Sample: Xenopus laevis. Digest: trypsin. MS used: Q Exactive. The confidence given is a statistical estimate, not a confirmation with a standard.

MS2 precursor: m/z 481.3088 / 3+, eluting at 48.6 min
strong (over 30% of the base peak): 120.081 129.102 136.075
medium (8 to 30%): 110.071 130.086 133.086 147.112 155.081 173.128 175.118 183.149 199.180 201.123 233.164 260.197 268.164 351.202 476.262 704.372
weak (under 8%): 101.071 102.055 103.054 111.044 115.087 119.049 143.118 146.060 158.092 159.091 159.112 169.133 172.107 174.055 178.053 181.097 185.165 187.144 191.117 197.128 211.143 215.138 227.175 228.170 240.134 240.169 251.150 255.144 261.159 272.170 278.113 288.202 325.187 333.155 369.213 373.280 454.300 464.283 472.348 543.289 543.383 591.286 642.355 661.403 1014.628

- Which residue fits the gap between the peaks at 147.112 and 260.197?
  The spacing of 113.085 matches leucine or isoleucine (L/I), whose residue mass is 113.084.

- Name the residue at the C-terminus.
  Residue: lysine (K).

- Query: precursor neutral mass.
  In daltons, 1440.905, from (m/z − 1.00728) × 3.

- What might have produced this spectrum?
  {"ISVKPINFAVILK": "99%"}

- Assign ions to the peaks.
  m/z 147.112: y1+
m/z 260.197: y2+
m/z 373.280: y3+
m/z 187.144: y3++
m/z 472.348: y4+
m/z 543.383: y5+
m/z 1014.628: y9+
m/z 201.123: b2+
m/z 129.102: y1-H2O+
m/z 130.086: y1-NH3+
m/z 173.128: a2+
m/z 325.187: internal-PIN
m/z 333.155: internal-NFA
m/z 543.289: internal-PINFA
m/z 642.355: internal-PINFAV
m/z 120.081: F immonium

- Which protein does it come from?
  Nucleolar complex protein 2 homolog (noc2l.L, A0A1L8FM05), residues 547 to 559; number of other genes with the same peptide: 1.

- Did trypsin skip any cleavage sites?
  Missed cleavages: none.